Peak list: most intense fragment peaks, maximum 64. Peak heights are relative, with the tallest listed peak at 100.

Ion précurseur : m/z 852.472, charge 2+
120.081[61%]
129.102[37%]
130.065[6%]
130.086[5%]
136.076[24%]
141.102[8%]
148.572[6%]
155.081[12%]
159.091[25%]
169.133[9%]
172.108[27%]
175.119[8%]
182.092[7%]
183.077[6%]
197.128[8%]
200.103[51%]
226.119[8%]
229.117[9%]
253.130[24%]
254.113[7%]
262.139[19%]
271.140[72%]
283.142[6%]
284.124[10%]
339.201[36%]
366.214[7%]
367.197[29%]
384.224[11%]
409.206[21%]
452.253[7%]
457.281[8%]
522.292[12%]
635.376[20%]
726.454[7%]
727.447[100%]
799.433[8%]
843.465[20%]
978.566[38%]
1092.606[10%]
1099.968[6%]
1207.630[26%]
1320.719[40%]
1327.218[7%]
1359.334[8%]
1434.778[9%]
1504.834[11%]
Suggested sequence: QAAILDNPFVLLFDK [secure, 99%]
Mods: none
Share of listed intensity explained: 64%
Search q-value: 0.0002
Order not fixed by the main ion series: Q1-A2, P8-V10, D14-K15
Explained peaks: 262.139 is y2, 409.206 is y3, 522.292 is y4, 635.376 is y5, 978.566 is y8, 1092.606 is y9, 1207.630 is y10, 1320.719 is y11, 1504.834 is y13, 200.103 is b2, 271.140 is b3, 384.224 is b4, 129.102 is y1-H2O, 130.086 is y1-NH3, 182.092 is b2-H2O, 183.077 is b2-NH3, 253.130 is b3-H2O, 254.113 is b3-NH3, 366.214 is b4-H2O, 367.197 is b4-NH3, 172.108 is a2, 843.465 is parent-H2O^2, 229.117 is int LD, 457.281 is int PFVL, 120.081 is imm F

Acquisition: The peptides result from digestion with trypsin. The peptides were measured on Q Exactive HF.